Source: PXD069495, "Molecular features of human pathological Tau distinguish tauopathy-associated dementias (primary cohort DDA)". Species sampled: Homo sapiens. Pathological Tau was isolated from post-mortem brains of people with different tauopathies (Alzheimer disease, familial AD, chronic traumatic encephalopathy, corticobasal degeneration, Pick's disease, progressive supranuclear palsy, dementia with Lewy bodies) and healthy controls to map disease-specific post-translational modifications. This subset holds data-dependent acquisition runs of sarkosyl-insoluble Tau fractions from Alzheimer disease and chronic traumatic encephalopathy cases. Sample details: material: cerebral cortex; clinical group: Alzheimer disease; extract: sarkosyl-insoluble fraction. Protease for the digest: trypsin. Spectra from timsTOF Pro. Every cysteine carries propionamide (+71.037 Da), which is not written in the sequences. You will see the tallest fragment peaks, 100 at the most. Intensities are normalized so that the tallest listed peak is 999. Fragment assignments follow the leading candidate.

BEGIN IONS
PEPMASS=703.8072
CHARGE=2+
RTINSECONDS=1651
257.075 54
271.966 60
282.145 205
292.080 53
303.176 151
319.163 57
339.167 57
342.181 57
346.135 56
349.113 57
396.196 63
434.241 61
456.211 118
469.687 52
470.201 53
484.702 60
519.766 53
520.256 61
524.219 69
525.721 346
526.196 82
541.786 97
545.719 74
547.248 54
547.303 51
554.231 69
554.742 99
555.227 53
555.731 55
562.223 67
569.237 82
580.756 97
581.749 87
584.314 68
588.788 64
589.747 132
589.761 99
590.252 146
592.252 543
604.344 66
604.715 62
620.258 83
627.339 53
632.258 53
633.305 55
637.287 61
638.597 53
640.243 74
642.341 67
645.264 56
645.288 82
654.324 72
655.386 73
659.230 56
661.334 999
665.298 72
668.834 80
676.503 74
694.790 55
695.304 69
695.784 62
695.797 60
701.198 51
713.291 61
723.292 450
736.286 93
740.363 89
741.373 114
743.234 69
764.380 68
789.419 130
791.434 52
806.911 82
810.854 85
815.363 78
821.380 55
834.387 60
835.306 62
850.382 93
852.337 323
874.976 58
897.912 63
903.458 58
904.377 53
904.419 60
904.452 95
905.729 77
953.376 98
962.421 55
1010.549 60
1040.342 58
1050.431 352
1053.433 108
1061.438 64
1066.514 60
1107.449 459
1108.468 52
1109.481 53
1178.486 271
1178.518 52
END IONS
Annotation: y2 = 303.176, y4 = 592.252, y5 = 723.292, y6 = 852.337, y7 = 953.376, y8 = 1050.431, y8²⁺ = 525.721, y9 = 1107.449, y9²⁺ = 554.231, y10 = 1178.486, y10²⁺ = 589.747, b8 = 815.363, y6-NH3 = 835.306, y9-NH3²⁺ = 545.719, y10-H2O²⁺ = 580.756, b3-H2O = 282.145, b4-H2O = 339.167, precursor-H2O²⁺ = 694.790, precursor-NH3²⁺ = 695.304, y10²⁺ 13C = 590.252
Best hit: EVAGPTEMCDQR
Posterior probability: 0.99
Could also be: none close
PTMs: only the fixed ones | Molecular formula: C55H91N17O22S2 | Theoretical neutral mass: 1405.5966 Da | Precursor error: +2.3 ppm | Bonds covered: 8 of 11 | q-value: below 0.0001 | Taxon: Homo sapiens